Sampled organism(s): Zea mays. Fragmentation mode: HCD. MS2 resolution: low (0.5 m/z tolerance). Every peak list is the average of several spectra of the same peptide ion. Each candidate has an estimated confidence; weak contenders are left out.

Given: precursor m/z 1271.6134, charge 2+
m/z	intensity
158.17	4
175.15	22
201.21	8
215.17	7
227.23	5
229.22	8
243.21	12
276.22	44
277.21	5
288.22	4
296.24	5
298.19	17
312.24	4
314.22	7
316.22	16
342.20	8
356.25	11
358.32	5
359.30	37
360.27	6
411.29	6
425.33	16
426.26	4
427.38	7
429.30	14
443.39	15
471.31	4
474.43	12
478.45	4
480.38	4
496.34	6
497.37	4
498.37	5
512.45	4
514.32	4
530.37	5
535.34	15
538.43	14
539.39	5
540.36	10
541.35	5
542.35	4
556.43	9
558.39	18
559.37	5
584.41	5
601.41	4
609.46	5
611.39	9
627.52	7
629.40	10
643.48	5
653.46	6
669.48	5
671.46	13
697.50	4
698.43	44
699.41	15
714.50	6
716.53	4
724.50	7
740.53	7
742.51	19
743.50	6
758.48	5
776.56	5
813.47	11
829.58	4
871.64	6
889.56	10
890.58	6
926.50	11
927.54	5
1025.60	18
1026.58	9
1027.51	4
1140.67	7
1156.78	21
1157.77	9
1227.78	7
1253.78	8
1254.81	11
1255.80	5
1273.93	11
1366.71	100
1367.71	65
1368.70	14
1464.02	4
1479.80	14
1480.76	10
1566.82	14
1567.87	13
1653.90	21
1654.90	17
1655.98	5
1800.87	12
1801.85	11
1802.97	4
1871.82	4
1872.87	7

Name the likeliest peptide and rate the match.
DSLLELAFSSLPEDVLDYGSDTR (prob. 99%)

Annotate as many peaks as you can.
1366.71 -> y12 | 1367.71 -> y12 iso1 | 276.22 -> y2 | 698.43 -> y6 | 175.15 -> a2 or y1 | 1653.90 -> y15 | 742.51 -> b7 | 558.39 -> b5 | 1025.60 -> y9 | 298.19 -> b3-H2O | 1654.90 -> y15 iso1 | 316.22 -> b3 | 699.41 -> y6 iso1 | 535.34 -> y5 | 429.30 -> b4 | 1566.82 -> y14 | 1479.80 -> y13 | 671.46 -> b6 | 1567.87 -> y14 iso1 | 1800.87 -> y16 | 926.50 -> y8 | 1801.85 -> y16 iso1 | 813.47 -> y7 | 889.56 -> b8 | 540.36 -> b5-H2O | 1480.76 -> y13 iso1 | 1026.58 -> y9 iso1 | 724.50 -> b7-H2O | 1140.67 -> y10 | 740.53 -> y13 2+ | 653.46 -> b6-H2O | 714.50 -> a7 | 871.64 -> b8-H2O | 890.58 -> b8 iso1 | 411.29 -> b4-H2O | 743.50 -> b7 iso1 | 530.37 -> a5 | 643.48 -> a6 | 559.37 -> b5 iso1 | 927.54 -> y8 iso1 | 1871.82 -> y17 | 158.17 -> y1-NH3 | 478.45 -> y4 | 288.22 -> a3

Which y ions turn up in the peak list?
y2, y4, y5, y6, y7, y8, y9, y10, y12, y13, y14, y15, y16 and y17.

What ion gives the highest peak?
You are looking at y12 at m/z 1366.71, which corresponds to the last 12 residues (PEDVLDYGSDTR), charge 1+.

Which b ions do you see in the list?
b3, b4, b5, b6, b7 and b8.